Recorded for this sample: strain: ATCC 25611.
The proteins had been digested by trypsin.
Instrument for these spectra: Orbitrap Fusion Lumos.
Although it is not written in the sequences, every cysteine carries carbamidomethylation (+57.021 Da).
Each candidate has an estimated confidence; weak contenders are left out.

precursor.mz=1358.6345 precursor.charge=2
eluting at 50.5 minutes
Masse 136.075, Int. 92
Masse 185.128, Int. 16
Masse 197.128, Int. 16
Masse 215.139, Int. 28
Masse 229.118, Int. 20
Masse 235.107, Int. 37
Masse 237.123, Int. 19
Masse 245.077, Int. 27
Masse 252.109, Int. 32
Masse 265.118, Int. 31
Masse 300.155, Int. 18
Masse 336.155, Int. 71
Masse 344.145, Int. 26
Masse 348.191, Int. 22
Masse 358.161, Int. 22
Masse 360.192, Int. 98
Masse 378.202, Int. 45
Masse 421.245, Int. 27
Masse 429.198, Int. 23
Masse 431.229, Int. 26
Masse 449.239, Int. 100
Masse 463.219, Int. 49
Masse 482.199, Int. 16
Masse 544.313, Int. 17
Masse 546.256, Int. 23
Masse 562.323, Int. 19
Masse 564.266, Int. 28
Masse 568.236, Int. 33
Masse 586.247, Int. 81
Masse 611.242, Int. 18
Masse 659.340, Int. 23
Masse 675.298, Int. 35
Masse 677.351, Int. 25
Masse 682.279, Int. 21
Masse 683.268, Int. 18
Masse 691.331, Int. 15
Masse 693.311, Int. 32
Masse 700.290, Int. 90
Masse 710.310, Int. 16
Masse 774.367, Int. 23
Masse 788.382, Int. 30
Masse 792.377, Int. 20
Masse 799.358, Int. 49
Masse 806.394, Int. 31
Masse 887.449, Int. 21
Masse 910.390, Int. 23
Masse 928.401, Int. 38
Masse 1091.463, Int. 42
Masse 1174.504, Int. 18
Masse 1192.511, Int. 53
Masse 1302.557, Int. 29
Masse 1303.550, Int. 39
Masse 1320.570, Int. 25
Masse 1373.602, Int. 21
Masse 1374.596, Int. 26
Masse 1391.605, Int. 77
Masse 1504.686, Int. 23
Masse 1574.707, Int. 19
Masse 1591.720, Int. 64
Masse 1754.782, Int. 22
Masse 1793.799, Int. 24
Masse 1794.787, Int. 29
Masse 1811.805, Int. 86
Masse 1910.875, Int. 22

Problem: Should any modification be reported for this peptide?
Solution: No.

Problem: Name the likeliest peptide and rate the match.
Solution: LTYALDEVGYSIAQTYEVNHTEEA
Assignment confidence: 0.99

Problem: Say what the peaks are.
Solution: 136.075 (Y immonium), 185.128 (AL internal), 197.128 (b2-H2O), 215.139 (b2), 229.118 (LD internal), 235.107 (YA internal), 237.123 (TY-CO internal), 245.077 (DE internal), 252.109 (NH internal), 265.118 (TY internal), 300.155 (ALD internal), 336.155 (TYA internal), 344.145 (DEV internal), 348.191 (YAL internal), 358.161 (LDE internal), 360.192 (b3-H2O), 378.202 (b3), 421.245 (a4), 429.198 (ALDE internal), 431.229 (b4-H2O), 449.239 (b4), 463.219 (YALD internal), 482.199 (NHTE internal), 544.313 (b5-H2O), 562.323 (b5), 568.236 (y5-H2O), 586.247 (y5), 659.340 (b6-H2O), 677.351 (b6), 682.279 (y6-H2O), 683.268 (y6-NH3), 700.290 (y6), 788.382 (b7-H2O), 799.358 (y7), 806.394 (b7), 887.449 (b8-H2O), 910.390 (y8-H2O), 928.401 (y8), 1091.463 (y9), 1174.504 (y10-H2O), 1192.511 (y10), 1302.557 (y11-H2O), 1303.550 (y11-NH3), 1320.570 (y11), 1373.602 (y12-H2O), 1374.596 (y12-H2O isotope), 1391.605 (y12), 1504.686 (y13), 1574.707 (y14-NH3), 1591.720 (y14), 1754.782 (y15), 1793.799 (y16-H2O), 1794.787 (y16-NH3), 1811.805 (y16), 1910.875 (y17)

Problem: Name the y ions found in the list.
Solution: y5, y6, y7, y8, y9, y10, y11, y12, y13, y14, y15, y16 and y17.

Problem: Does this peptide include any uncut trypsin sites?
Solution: There are none.